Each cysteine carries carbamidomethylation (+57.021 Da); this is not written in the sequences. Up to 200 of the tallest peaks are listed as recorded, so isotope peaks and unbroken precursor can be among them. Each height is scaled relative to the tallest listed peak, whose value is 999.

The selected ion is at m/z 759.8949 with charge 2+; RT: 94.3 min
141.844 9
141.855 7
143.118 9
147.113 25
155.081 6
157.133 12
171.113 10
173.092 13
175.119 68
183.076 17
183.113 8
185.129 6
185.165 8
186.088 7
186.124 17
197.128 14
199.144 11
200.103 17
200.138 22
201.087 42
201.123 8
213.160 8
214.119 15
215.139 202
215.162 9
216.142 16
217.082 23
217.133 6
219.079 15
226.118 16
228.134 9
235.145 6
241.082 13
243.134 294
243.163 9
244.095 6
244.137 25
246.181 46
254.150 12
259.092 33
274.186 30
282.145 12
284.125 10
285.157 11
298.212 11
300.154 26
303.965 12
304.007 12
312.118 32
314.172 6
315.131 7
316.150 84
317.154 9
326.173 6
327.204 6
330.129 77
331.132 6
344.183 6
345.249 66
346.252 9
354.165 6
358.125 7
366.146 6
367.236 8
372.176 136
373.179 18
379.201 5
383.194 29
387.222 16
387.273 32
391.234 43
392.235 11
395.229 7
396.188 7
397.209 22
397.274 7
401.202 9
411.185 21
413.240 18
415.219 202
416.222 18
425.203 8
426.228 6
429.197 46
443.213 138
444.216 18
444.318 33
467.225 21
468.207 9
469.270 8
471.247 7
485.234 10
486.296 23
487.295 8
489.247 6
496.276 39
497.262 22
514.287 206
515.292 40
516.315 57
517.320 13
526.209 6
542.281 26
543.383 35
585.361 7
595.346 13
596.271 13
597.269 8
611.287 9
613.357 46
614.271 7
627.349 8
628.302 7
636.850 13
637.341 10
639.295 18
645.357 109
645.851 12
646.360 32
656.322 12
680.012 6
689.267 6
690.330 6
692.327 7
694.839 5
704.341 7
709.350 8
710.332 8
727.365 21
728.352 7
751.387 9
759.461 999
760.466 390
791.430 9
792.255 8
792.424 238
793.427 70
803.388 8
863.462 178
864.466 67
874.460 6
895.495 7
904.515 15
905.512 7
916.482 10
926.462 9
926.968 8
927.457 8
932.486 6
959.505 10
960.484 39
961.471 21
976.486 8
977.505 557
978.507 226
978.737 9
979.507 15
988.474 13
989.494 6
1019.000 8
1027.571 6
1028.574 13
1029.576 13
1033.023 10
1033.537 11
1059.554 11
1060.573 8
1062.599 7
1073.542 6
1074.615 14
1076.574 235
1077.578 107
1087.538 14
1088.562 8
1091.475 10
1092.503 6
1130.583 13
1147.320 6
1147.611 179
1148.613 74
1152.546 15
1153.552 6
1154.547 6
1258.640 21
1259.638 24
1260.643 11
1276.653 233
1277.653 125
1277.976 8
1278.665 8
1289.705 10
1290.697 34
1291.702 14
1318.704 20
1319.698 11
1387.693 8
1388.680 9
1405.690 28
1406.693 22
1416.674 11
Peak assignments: y1 (175.12), y2 (274.19), y3 (387.27), y4 (516.32), y5 (645.36), y6 (792.42), y7 (863.46), y8 (977.51), y9 (1076.57), y10 (1147.61), y11 (1276.65), y12 (1405.69), b2 (243.13), b3 (372.18), b4 (443.21), b5 (542.28), b6 (656.32), b7 (727.37), y5-18 (627.35), y8-17 (960.48), y9-17 (1059.55), y10-17 (1130.58), y11-18 (1258.64), y12-18 (1387.69), y12-17 (1388.68), y12-17^2 (694.84), b3-18 (354.17), b4-18 (425.20), b6-17 (639.30), b7-18 (709.35), b7-17 (710.33), a2 (215.14), a3 (344.18), a4 (415.22), a5 (514.29), precursor-17^2 (751.39), int(AV-28) (143.12), int(AV) (171.11), int(EA-28) (173.09), int(EA-18) (183.08), int(LV-28) (185.17), int(NA) (186.09), int(VN-28) (186.12), int(EA) (201.09), int(LV) (213.16), int(VN) (214.12), int(EE-18) (241.08), int(EE) (259.09), int(EAV-18) (282.15), int(AVN) (285.16), int(EAV) (300.15), int(EEA-18) (312.12), int(EEA) (330.13), int(EEAV) (429.20), int(EELV) (471.25), a2+i (216.14), b2+i (244.14), int(EEA)+i (331.13), b3+i (373.18), a4+i (416.22), b4+i (444.22), a5+i (515.29), y4+i (517.32), y5+i (646.36), y6+i (793.43), y7+i (864.47), y8+i (978.51), y8+2i (979.51), y9+i (1077.58), y10+i (1148.61), y11-18+i (1259.64), y11-18+2i (1260.64), y11+i (1277.65), y11+2i (1278.67), y12+i (1406.69)
Best candidate: IEEAVNAFEELVR (99%)
Mods: none
Formula: C67H107N17O23
Backbone bonds with an ion: 12 of 12
Protein match: Aspartyl/asparaginyl beta-hydroxylase (ASPH, Q28056)
Precursor neutral mass: 1517.775 Da
Likely co-fragmented peptide: AQDEGLLSDVVPFK, 2+, precursor 759.40. Ions: y1 (147.11), b2 (200.10), b3 (315.13), y3 (391.23), y7 (791.43), y8 (904.52), y10 (1074.62)

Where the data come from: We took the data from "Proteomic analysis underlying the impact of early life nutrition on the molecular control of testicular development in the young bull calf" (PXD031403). Sampled organism(s): Bos taurus. The sample: material: testes parenchyma. The sample was digested using trypsin. Precursors were fragmented using HCD; instrument: Q Exactive.